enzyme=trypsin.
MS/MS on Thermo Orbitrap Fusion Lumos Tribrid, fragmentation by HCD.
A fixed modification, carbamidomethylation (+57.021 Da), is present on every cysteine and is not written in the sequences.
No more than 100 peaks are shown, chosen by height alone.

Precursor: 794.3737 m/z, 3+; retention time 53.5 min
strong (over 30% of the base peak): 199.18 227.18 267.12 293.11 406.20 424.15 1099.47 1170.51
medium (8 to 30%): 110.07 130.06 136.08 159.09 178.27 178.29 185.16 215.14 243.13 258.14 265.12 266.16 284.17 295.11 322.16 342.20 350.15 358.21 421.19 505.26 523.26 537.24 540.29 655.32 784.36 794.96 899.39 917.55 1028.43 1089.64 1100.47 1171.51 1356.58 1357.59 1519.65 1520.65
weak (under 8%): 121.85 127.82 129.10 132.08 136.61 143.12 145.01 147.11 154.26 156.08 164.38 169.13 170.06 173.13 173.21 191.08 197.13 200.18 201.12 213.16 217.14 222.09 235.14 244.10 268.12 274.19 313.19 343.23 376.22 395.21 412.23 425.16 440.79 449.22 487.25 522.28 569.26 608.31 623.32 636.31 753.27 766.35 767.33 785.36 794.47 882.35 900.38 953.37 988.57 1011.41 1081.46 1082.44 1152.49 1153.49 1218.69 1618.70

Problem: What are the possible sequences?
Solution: IIMYELVYWAAEDEDQQHK
Reliability: 0.99

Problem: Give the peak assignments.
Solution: 110.07 immonium H, 129.10 y1-H2O, 136.08 immonium Y, 147.11 y1, 159.09 immonium W, 185.16 int(LV-CO), 199.18 a2, 200.18 a2 iso1, 213.16 int(LV), 215.14 int(EL-CO), 227.18 b2, 243.13 int(EL), 244.10 int(DQ), 265.12 int(YE-CO), 266.16 y2-H2O, 267.12 int(MY-CO), 268.12 int(MY-CO) iso1, 284.17 y2, 293.11 int(YE), 295.11 int(MY), 322.16 int(YW-CO), 342.20 int(ELV), 350.15 int(YW), 358.21 b3, 395.21 y3-NH3, 406.20 int(YEL), 412.23 y3, 421.19 int(YWA), 424.15 int(MYE), 425.16 int(MYE) iso1, 449.22 int(VYW), 505.26 int(YELV), 522.28 y4-H2O, 523.26 y4-NH3, 537.24 int(IMYE), 540.29 y4, 655.32 y5, 766.35 y6-H2O, 767.33 y6-NH3, 784.36 y6, 785.36 y6 iso1, 882.35 y7-NH3, 899.39 y7, 1028.43 y8, 1081.46 y9-H2O, 1082.44 y9-NH3, 1099.47 y9, 1100.47 y9 iso1, 1152.49 y10-H2O, 1153.49 y10-NH3, 1170.51 y10, 1171.51 y10 iso1, 1356.58 y11, 1357.59 y11 iso1, 1519.65 y12, 1520.65 y12 iso1, 1618.70 y13

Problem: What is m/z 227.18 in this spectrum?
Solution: mz=227.18; ion=b2; description=the first 2 residues (II), charge 1+

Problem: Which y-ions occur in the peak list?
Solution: y1, y2, y3, y4, y5, y6, y7, y8, y9, y10, y11, y12 and y13.

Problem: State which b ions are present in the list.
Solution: b2 and b3.